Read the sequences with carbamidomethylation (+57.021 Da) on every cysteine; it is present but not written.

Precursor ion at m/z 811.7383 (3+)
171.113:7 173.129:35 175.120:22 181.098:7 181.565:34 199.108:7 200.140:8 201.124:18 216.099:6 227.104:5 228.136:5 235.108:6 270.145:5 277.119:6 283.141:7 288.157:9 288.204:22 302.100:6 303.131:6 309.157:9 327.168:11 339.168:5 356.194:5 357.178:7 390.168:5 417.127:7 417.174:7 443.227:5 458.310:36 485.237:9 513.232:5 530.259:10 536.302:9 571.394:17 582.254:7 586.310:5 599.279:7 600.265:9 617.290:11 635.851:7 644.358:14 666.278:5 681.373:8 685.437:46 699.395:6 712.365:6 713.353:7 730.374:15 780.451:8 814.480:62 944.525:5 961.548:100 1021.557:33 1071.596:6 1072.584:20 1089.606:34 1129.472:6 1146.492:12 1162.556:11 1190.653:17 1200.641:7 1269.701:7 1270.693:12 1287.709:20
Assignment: SLSSQNIDADDPTQFENLK[+42.0106]LR, very high, 99%
Mods: acetylation on K19; Protein match: ADP-ribosylation factor guanine nucleotide-exchange factor SEC7 (SEC7, P11075); Location: 807-827; Order not fixed by the main ion series: S1-L2, S4-N6, D8-D11
Annotated peaks:
* 175.120 = y1+
* 288.204 = y2+
* 458.310 = y3+
* 571.394 = y4+
* 685.437 = y5+
* 814.480 = y6+
* 961.548 = y7+
* 1089.606 = y8+
* 1190.653 = y9+
* 1287.709 = y10+
* 644.358 = y10++
* 201.124 = b2+
* 288.157 = b3+
* 617.290 = b6+
* 730.374 = b7+
* 1146.492 = b11+
* 944.525 = y7-NH3+
* 1071.596 = y8-H2O+
* 1072.584 = y8-NH3+
* 536.302 = y8-H2O++
* 1269.701 = y10-H2O+
* 1270.693 = y10-NH3+
* 635.851 = y10-NH3++
* 270.145 = b3-H2O+
* 357.178 = b4-H2O+
* 485.237 = b5-H2O+
* 599.279 = b6-H2O+
* 600.265 = b6-NH3+
* 712.365 = b7-H2O+
* 713.353 = b7-NH3+
* 1129.472 = b11-NH3+
* 173.129 = a2+
* 171.113 = PT-CO internal
* 181.098 = PT-H2O internal
* 199.108 = PT internal
* 200.140 = NI-CO internal
* 216.099 = SQ internal
* 228.136 = NI internal
* 277.119 = FE internal
* 302.100 = DAD internal
* 303.131 = SSQ internal
* 309.157 = PTQ-H2O internal
* 327.168 = PTQ internal
* 356.194 = QNI internal
* 417.127 = DADD internal
* 417.174 = SSQN internal
* 443.227 = SQNI internal

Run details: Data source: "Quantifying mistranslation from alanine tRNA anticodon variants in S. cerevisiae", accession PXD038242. Sample from Saccharomyces cerevisiae. Proteins were subjected to digestion with trypsin. Fragmentation was carried out by HCD, with Orbitrap Eclipse as the instrument.